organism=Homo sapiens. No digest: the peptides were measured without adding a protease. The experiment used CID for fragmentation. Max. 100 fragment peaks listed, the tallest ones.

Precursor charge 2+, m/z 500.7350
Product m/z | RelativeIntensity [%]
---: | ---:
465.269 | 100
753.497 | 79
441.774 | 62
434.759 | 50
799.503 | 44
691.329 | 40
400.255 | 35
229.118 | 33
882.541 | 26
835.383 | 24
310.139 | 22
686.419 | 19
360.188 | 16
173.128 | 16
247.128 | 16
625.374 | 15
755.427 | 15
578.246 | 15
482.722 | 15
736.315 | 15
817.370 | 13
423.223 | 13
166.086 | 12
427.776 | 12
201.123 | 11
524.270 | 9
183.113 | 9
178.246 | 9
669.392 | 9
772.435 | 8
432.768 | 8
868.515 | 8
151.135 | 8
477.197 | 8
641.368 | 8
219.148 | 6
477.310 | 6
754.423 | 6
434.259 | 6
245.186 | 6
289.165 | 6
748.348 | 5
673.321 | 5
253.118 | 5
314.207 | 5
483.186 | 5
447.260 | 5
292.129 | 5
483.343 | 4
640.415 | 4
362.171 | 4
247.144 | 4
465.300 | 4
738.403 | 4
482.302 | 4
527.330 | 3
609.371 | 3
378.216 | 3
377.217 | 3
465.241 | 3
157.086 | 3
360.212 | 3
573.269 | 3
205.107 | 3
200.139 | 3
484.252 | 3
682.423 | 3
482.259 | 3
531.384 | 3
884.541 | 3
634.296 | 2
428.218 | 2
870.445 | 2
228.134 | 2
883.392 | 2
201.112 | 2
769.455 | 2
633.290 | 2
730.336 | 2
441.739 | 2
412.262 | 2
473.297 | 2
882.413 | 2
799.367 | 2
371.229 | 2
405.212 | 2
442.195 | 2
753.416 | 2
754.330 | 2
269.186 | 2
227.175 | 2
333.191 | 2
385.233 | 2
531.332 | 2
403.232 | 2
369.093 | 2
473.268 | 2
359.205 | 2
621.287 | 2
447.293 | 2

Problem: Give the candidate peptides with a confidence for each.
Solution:
* VFDDTLGSF, 99%

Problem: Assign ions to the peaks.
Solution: [(166.086, "y1"), (219.148, "a2"), (247.144, "b2"), (253.118, "y2"), (292.129, "y3-H2O"), (310.139, "y3"), (362.171, "b3"), (405.212, "y4-H2O"), (423.223, "y4"), (477.197, "b4"), (524.270, "y5"), (578.246, "b5"), (621.287, "y6-H2O"), (673.321, "b6-H2O"), (691.329, "b6"), (730.336, "b7-H2O"), (736.315, "y7-H2O"), (748.348, "b7"), (754.330, "y7"), (817.370, "b8-H2O"), (835.383, "b8")]
Looks chimeric with: SIIGRLLEV, 2+, precursor 500.31. Ions: b2 201.123, y2 247.128, b3 314.207, y3 360.212, b4 371.229, y4 473.297, b5 527.330, b6 640.415, y6 686.419, b7 753.497, y7 799.503, b8 882.541